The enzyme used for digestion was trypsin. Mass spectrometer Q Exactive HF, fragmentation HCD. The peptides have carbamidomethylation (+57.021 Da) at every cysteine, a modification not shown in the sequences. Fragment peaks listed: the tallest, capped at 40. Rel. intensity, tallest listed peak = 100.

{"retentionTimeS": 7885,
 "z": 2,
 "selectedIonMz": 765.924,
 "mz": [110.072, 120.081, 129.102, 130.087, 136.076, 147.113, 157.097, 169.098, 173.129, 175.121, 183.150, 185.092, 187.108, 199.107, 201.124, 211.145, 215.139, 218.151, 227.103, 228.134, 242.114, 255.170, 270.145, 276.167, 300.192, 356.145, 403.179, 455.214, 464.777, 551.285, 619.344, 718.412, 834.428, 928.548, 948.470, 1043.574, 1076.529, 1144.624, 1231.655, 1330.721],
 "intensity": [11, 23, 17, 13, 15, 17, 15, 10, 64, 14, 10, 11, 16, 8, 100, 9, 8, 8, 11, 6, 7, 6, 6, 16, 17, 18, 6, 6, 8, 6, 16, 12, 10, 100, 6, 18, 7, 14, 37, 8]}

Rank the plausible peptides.
  SLVSTDPIVTLETR 0.99

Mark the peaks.
175.121: y1, 276.167: y2, 619.344: y5, 718.412: y6, 928.548: y8, 464.777: y8++, 1043.574: y9, 1144.624: y10, 1231.655: y11, 1330.721: y12, 201.124: b2, 300.192: b3, 173.129: a2, 169.098: int(VS-H2O), 183.150: int(PI-CO), 187.108: int(VS), 211.145: int(PI), 215.139: int(TL)